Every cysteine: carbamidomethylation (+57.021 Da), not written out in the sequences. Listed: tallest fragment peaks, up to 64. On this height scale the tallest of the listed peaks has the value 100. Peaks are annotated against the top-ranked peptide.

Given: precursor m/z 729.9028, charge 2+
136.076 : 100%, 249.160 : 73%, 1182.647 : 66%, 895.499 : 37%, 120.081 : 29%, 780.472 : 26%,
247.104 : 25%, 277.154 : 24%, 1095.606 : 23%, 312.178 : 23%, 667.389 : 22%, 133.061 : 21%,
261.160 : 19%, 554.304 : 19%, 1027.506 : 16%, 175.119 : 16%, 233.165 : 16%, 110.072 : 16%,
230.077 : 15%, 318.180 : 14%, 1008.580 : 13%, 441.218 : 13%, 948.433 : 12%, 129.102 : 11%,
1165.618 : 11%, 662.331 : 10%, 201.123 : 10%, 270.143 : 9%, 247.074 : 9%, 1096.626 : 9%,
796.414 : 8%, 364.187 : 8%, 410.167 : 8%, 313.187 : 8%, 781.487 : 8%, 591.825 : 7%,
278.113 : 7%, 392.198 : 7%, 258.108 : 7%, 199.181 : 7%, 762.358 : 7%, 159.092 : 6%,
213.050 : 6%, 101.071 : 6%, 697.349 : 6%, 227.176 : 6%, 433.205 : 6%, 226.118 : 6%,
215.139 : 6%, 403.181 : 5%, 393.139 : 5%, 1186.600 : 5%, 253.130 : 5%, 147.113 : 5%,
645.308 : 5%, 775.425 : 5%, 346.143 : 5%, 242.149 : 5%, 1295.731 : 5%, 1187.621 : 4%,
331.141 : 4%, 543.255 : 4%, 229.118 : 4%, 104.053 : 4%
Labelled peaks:
175.12 → y1
312.18 → y2
441.22 → y3
554.30 → y4
667.39 → y5
780.47 → y6
895.50 → y7
1008.58 → y8
1095.61 → y9
1182.65 → y10
591.83 → y10^2
1295.73 → y11
277.15 → b2
364.19 → b3
1165.62 → y10-17
433.21 → b4-18
249.16 → a2
199.18 → internal-LL-28
201.12 → internal-LS
227.18 → internal-LL
229.12 → internal-LD
403.18 → internal-SSLD
110.07 → immonium H
136.08 → immonium Y
Top candidate: YLSSLDLLLEHR
Certainty: very high
Matched intensity: 59% | Cleavages seen: 11 of 11 | Organism: Homo sapiens

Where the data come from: Taxon: Homo sapiens. Experimental condition: run type: fraction series; strain: Hep3B; material: cells; health: hepatocellular carcinoma; method: Q Exactive, data-dependent LC-MS/MS; fraction: fraction 12. Ions fragmented via HCD.